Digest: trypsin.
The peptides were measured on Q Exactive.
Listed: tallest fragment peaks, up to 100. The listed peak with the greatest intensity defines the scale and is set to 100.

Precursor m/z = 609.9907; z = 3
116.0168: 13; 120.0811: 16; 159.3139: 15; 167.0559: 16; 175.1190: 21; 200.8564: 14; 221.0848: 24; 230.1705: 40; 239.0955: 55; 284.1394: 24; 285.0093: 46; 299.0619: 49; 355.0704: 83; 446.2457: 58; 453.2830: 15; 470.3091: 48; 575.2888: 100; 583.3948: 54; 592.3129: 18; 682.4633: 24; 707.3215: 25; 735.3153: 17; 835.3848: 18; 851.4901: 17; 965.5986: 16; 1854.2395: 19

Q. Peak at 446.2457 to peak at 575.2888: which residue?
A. For a gap of 129.0431, the match is glutamate (E), with residue mass 129.0426.

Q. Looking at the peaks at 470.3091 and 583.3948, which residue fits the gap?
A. The match is leucine or isoleucine (L/I): gap 113.0857, residue mass 113.0841.

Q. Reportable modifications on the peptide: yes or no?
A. Yes, specifically a TMT 6/10/11-plex tag on the N-terminus and carbamidomethylation on C4.

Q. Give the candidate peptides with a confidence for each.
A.
1) (tmt)-TDEC(cam)QPWVLPVVR: 0.99

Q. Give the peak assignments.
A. 175.12 y1; 470.31 y4; 583.39 y5; 682.46 y6; 965.60 y8; 446.25 b2; 575.29 b3; 735.32 b4; 453.28 y4-NH3; 707.32 a4; 284.14 int. PW; 230.17 whole tag